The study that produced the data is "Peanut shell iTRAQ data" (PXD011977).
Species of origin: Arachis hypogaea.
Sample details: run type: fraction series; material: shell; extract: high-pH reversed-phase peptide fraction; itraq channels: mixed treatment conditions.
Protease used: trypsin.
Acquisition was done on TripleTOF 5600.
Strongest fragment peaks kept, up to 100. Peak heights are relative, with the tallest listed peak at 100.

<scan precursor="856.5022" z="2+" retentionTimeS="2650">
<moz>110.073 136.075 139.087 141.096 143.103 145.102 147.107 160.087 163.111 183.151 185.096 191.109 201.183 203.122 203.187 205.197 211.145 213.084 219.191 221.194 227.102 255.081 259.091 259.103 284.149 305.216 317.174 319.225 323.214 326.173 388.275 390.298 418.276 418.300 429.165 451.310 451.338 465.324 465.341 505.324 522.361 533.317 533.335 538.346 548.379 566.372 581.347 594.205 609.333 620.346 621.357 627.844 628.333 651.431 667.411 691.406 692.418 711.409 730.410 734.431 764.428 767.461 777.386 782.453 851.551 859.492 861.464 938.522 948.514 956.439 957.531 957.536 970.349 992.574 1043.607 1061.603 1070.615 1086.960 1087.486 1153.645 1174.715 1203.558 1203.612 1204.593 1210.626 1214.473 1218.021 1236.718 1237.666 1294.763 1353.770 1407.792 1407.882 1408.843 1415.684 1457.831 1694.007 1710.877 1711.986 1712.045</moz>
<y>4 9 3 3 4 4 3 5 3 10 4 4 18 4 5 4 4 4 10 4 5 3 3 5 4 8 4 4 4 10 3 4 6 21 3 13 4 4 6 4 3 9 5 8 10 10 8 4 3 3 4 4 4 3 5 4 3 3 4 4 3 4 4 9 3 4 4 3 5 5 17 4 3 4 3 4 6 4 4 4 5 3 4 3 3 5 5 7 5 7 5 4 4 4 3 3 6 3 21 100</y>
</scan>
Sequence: (+304.21)-LDSLQSLLSK(+304.21)
Match confidence: 99%
Modifications: an iTRAQ 8-plex tag on the N-terminus and an iTRAQ 8-plex tag on K10 | Elemental formula: C62[13C]14H134N18[15N]2O23 | Calculated monoisotopic mass: 1711.0341 Da | Share of listed intensity explained: 33% | Backbone bonds with an ion: 8 of 9 | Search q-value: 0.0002 | Precursor neutral mass: 1710.990 Da | Order taken from the database: L4-Q5
Identified fragments: 390.298 is a1, 418.300 is b1, 451.310 is y1, 505.324 is a2, 533.317 is b2, 538.346 is y2, 581.347 is y8-H2O^2, 620.346 is b3, 651.431 is y3, 851.551 is y5, 861.464 is b5, 948.514 is b6, 1043.607 is b7-H2O, 1061.603 is b7, 1174.715 is b8, 1294.763 is y9, 1712.045 is precursor